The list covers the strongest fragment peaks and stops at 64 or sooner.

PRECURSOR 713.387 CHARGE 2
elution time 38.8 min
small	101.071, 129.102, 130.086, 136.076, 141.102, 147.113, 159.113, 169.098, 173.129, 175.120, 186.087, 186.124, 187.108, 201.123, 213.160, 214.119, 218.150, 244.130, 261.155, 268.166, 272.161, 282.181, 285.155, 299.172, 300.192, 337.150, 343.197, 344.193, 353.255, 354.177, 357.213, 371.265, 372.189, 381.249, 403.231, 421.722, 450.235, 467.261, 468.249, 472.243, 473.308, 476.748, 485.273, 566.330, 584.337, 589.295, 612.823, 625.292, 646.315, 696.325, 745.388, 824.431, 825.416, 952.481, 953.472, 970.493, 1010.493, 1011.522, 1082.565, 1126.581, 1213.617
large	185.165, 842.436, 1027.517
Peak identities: 842.44 = y9 | 1027.52 = y11 | 185.17 = a2 | 213.16 = b2 | 646.32 = y7 | 282.18 = b3-H2O | 1213.62 = y13 | 187.11 = internal-VS | 300.19 = b3 | 159.11 = internal-VS-CO | 421.72 = y9 2+ | 381.25 = b4-H2O | 1126.58 = y12 | 953.47 = y10-NH3 | 129.10 = y1-H2O | 403.23 = y4 | 372.19 = internal-SVGQ | 186.09 = internal-GQ | 1010.49 = y11-NH3 | 285.16 = internal-VGQ | 147.11 = y1 | 589.30 = y6 | 970.49 = y10 | 745.39 = y8 | 476.75 = y10-H2O 2+ | 218.15 = y2 | 201.12 = y2-NH3 | 244.13 = internal-SVG | 824.43 = y9-H2O | 130.09 = y1-NH3 | 584.34 = b6 | 101.07 = immonium Q | 169.10 = internal-VS-H2O | 566.33 = b6-H2O | 825.42 = y9-NH3 | 343.20 = internal-VSVG | 214.12 = internal-VGG | 952.48 = y10-H2O
Candidate peptides:
#1 LVSVGQPVGGEGQAK (prob. 99%)
PTMs: none; Backbone bonds with an ion: 11 of 14; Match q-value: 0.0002; Precursor neutral mass: 1424.759 Da

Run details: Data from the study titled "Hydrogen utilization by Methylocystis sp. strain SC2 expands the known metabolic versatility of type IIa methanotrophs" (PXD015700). Taxon: Methylocystis hydrogenophila. Experimental condition: strain: SC2; material: cells. Digestion of the proteins employed trypsin. The mass spectrometer was Q Exactive.